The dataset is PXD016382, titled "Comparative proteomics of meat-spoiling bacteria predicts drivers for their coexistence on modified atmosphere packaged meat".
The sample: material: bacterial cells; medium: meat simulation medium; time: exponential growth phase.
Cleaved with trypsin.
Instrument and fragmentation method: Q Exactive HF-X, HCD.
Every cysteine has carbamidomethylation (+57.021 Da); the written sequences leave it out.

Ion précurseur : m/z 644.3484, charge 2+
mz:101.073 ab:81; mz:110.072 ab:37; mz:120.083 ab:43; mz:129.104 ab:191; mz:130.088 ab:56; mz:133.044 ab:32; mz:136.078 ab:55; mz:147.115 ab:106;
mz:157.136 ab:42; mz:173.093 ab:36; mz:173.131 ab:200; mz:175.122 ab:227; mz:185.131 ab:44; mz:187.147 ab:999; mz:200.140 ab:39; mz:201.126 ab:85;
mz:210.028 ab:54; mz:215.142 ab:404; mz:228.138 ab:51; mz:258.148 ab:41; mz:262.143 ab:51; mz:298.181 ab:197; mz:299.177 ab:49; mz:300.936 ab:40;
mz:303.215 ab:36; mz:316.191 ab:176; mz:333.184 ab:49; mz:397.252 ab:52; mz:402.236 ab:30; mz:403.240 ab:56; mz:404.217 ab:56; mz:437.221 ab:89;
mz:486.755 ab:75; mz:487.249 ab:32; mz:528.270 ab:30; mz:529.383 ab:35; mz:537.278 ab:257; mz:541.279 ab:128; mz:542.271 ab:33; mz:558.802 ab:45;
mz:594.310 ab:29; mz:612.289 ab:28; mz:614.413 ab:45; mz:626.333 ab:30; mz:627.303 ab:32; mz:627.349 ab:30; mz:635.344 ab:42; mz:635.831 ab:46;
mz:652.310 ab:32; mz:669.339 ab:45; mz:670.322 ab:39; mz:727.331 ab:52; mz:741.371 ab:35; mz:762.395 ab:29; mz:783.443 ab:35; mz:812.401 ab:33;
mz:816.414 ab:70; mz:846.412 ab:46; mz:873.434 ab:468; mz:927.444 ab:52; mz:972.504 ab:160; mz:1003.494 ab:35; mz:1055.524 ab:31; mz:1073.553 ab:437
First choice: TITVGFQHAADK
Assignment confidence: 0.99
PTMs: none
Monoisotopic mass: 1286.6619 Da
Error: +15.8 ppm
Bond coverage: 10 of 11
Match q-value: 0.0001
Protein match: PTS mannose/fructose/sorbose transporter subunit IIC (levF, A0A1D2KXC6)
Protein positions: 115-126
Species: Brochothrix thermosphacta
Observed mass: 1286.682 Da
Labelled peaks: {"Imm-Q": 101.073, "Imm-H": 110.072, "Imm-F": 120.083, "y1-H2O": 129.104, "y1-NH3": 130.088, "y1": 147.115, "TV-CO internal": 173.131, "a2": 187.147, "TV internal": 201.126, "b2": 215.142, "TVG internal": 258.148, "y2": 262.143, "b3-H2O": 298.181, "b3": 316.191, "y3": 333.184, "b4-H2O": 397.252, "y4": 404.217, "y8(2+)": 437.221, "y9(2+)": 486.755, "y10-H2O(2+)": 528.270, "y10(2+)": 537.278, "y5": 541.279, "precursor-H2O(2+)": 635.344, "precursor-NH3(2+)": 635.831, "y6-NH3": 652.310, "y6": 669.339, "y7": 816.414, "y8": 873.434, "y9": 972.504, "y10": 1073.553}